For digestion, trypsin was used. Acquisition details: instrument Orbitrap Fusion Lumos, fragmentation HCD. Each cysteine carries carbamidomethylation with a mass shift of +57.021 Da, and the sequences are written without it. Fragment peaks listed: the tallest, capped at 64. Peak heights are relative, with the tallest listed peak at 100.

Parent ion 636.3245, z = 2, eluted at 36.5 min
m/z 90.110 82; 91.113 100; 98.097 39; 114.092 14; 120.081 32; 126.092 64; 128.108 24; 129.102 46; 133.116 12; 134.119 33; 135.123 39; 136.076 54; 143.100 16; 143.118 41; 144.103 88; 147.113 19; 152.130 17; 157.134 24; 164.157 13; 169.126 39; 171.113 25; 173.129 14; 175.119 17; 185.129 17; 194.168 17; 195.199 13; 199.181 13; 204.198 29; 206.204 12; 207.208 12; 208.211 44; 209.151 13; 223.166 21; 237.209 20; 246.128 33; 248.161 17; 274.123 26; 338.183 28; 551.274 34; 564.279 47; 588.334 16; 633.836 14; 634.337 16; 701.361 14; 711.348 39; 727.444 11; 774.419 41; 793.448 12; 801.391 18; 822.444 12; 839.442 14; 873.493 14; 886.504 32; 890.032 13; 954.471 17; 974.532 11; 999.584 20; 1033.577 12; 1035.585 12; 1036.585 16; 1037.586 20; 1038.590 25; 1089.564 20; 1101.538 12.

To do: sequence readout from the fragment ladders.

The precursor ion (m/z 636.3245, charge 2+) has a neutral mass of 1270.634 Da.

With water plus a proton (19.018) as the starting point, the y ladder from the C-terminus reads:
y1 175.119: +156.101 = R
y2 338.183: +163.064 = Y
y4 564.279: +226.096 = a mass that would fit E + P
y5 711.348: +147.069 = F
y6 839.442: +128.094 = K
y7 954.471: +115.029 = D
y8 1101.538: +147.067 = F
End of the y ladder to MH+: 170.10 = a mass that would fit A + V, or G + L/I

Sequence with mass gaps: [gap 170.10]FDKF[gap 226.096]YR.

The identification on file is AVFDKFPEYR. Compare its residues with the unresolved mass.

Gap 170.10 -> AV (170.106)
Gap 226.096 -> PE (226.095)
Calculated mass 1270.635 Da; observed 1270.634 Da.

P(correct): 99%
Annotated peaks:
136.076 → Imm-Y
564.279 → y4
143.118 → a2
711.348 → y5
551.274 → y8++
120.081 → Imm-F
338.183 → y2
171.113 → b2
175.119 → y1
954.471 → y7
839.442 → y6
1101.538 → y8